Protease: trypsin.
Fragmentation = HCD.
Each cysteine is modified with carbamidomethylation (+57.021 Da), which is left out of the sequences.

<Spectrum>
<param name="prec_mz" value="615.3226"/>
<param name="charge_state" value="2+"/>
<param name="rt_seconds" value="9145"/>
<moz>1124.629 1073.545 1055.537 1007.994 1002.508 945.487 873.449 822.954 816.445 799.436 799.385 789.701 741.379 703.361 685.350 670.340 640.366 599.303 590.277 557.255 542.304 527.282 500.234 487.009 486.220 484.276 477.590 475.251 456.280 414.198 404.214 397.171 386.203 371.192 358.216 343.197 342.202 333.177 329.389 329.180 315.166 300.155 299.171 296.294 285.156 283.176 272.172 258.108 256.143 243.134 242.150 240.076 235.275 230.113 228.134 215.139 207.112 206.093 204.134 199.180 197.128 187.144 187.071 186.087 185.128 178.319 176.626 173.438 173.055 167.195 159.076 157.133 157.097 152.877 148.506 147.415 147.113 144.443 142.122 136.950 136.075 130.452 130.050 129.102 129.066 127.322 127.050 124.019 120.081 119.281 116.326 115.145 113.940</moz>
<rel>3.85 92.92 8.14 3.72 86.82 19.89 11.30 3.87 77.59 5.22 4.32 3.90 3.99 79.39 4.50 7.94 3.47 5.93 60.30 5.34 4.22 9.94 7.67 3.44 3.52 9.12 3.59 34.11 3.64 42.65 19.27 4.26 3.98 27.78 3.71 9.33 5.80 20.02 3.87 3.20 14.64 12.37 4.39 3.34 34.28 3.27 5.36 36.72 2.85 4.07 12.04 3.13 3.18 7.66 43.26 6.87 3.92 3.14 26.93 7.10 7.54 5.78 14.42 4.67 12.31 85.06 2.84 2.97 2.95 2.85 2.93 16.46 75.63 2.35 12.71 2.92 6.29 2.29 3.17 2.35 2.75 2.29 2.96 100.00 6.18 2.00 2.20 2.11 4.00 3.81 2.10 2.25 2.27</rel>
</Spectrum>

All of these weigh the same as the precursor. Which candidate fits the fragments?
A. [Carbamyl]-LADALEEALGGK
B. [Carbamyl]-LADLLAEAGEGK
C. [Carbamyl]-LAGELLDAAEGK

Candidate C, [Carbamyl]-LAGELLDAAEGK.

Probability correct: 85%
Explained peaks: int. AG (129.07); a_1 (129.10); y_1 (147.11); b_1 (157.10); int. GE-CO (159.08); int. GE (187.07); y_2 (204.13); int. EL-CO (215.14); b_2 (228.13); int. EL (243.13); int. AGE (258.11); b_3 (285.16); int. GEL (300.16); y_3-H2O (315.17); y_3 (333.18); int. LLD (342.20); int. AGEL (371.19); y_4-H2O (386.20); y_4 (404.21); b_4 (414.20); y_5 (475.25); b_5 (527.28); y_6 (590.28); b_6 (640.37); y_7-H2O (685.35); y_7 (703.36); y_8 (816.45); y_9 (945.49); y_10 (1002.51); y_11-H2O (1055.54); y_11 (1073.55)